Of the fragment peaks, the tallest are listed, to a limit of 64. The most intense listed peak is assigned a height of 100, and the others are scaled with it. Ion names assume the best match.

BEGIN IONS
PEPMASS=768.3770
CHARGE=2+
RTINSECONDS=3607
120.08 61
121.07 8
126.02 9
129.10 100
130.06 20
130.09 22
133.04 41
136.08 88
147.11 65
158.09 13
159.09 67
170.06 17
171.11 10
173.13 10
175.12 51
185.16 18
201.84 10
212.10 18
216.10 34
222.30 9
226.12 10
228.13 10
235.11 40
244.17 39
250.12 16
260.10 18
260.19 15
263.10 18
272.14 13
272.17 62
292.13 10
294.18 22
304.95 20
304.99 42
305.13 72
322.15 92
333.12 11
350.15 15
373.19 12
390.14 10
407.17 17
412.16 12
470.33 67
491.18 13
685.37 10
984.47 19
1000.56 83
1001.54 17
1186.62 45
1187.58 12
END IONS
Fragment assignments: 129.10 y1-H2O; 130.09 y1-NH3; 133.04 imm(C(cam)); 136.08 imm(Y); 147.11 y1; 159.09 imm(W); 260.19 y2; 322.15 a2; 333.12 int AC[Carbamidomethyl]T; 350.15 b2; 407.17 b3; 470.33 y4; 1000.56 y9; 1186.62 y11
Top candidate: WYGEPAC[Carbamidomethyl]TTPILK
How sure: 99%
Modifications: carbamidomethylation on C7
Precursor mass error: -6.2 ppm
Stretches of unproven order: W1-Y2, P5-T9, P10-I11

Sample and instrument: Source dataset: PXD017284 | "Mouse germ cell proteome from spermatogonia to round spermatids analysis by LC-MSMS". Origin (species): Mus musculus. Recorded for this sample: material: male germ cells; fraction: fraction 3. The digestion used trypsin. The fragmentation method was HCD, and the measurements were made on Q Exactive HF.